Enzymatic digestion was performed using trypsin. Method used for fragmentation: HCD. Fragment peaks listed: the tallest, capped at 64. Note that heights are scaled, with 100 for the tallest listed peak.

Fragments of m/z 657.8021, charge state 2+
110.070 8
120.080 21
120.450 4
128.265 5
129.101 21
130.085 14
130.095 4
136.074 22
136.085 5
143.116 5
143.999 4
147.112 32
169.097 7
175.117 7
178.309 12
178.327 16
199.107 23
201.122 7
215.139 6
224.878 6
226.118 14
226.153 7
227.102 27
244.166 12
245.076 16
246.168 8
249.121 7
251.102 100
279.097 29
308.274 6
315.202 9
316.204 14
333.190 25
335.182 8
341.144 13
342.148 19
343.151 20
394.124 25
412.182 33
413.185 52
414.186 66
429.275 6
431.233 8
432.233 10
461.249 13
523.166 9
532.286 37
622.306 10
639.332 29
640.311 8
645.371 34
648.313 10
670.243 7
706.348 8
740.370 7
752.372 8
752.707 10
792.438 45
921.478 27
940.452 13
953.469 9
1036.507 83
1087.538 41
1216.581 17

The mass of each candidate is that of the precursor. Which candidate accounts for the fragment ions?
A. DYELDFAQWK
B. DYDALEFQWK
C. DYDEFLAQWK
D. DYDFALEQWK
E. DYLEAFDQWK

The answer is DYDEFLAQWK, option C. b and y ions that find a matching peak: 6 for A, 7 for B, 11 for C, 7 for D and 5 for E.

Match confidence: 0.99
Fragment matches:
120.080: imm. F
129.101: y1-H2O
130.085: y1-NH3
136.074: imm. Y
147.112: y1
245.076: internal DE
251.102: a2
279.097: b2
333.190: y2
394.124: b3
461.249: y3
523.166: b4
532.286: y4
645.371: y5
792.438: y6
921.478: y7
1036.507: y8